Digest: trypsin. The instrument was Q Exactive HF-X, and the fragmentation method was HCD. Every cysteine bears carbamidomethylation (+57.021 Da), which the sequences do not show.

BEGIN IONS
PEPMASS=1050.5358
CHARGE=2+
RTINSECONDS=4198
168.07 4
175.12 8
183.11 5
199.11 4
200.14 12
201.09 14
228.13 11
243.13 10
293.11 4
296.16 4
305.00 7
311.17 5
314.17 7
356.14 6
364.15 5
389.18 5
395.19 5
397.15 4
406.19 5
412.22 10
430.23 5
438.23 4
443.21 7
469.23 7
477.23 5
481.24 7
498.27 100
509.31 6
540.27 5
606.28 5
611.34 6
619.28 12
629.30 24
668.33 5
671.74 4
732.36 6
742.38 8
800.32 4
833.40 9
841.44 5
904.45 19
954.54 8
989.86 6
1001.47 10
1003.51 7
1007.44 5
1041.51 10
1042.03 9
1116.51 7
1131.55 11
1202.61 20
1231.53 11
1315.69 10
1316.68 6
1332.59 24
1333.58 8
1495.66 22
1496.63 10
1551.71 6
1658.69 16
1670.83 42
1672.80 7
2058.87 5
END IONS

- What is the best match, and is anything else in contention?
  QVTTPEEIAQVATISANGDR (near certain, 99%)

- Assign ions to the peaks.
  175.12 (y1); 200.14 (a2); 228.13 (b2); 296.16 (EIA-H2O internal); 311.17 (b3-H2O); 314.17 (EIA internal); 356.14 (PEE internal); 412.22 (b4-H2O); 430.23 (b4); 443.21 (EEIA internal); 469.23 (PEEI internal); 619.28 (y6); 732.36 (y7); 833.40 (y8); 904.45 (y9); 1003.51 (y10); 1041.51 (precursor-H2O++); 1042.03 (precursor-NH3++); 1131.55 (y11); 1202.61 (y12); 1315.69 (y13); 1670.83 (y16)

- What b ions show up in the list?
  b2 and b4.